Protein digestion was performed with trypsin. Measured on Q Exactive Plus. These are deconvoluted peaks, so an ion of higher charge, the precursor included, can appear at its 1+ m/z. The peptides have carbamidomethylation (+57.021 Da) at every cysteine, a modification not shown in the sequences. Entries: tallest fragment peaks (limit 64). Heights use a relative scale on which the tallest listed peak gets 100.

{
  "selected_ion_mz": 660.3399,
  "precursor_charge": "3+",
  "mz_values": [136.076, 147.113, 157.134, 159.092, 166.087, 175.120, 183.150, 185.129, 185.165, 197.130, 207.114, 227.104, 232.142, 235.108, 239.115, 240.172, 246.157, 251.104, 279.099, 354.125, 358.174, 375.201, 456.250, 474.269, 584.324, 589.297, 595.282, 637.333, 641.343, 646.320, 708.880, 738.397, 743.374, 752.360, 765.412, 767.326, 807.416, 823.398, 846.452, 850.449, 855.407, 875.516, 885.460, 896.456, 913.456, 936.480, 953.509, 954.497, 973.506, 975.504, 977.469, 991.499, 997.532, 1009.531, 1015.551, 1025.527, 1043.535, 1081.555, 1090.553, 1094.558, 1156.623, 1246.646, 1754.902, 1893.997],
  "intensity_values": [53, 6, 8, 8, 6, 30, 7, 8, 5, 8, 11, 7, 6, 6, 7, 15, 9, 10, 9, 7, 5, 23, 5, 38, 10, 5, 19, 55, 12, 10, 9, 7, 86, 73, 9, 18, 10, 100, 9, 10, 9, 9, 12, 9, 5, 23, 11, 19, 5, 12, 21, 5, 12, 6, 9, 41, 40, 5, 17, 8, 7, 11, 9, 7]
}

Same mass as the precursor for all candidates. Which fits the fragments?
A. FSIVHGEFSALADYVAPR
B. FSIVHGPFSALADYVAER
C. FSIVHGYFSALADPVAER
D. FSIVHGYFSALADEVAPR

Pick B, FSIVHGPFSALADYVAER.

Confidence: 0.99
What each peak is: 175.120 y1 | 375.201 y3 | 474.269 y4 | 637.333 y5 | 752.360 y6 | 823.398 y7 | 936.480 y8 | 1094.558 y10 | 235.108 b2 | 584.324 b5 | 641.343 b6 | 738.397 b7 | 885.460 b8 | 1043.535 b10 | 1156.623 b11 | 358.174 y3-NH3 | 807.416 y15-H2O++ | 1025.527 b10-H2O | 207.114 a2 | 157.134 AL-CO internal | 185.129 AL internal | 251.104 DY-CO internal | 279.099 DY internal | 136.076 immonium Y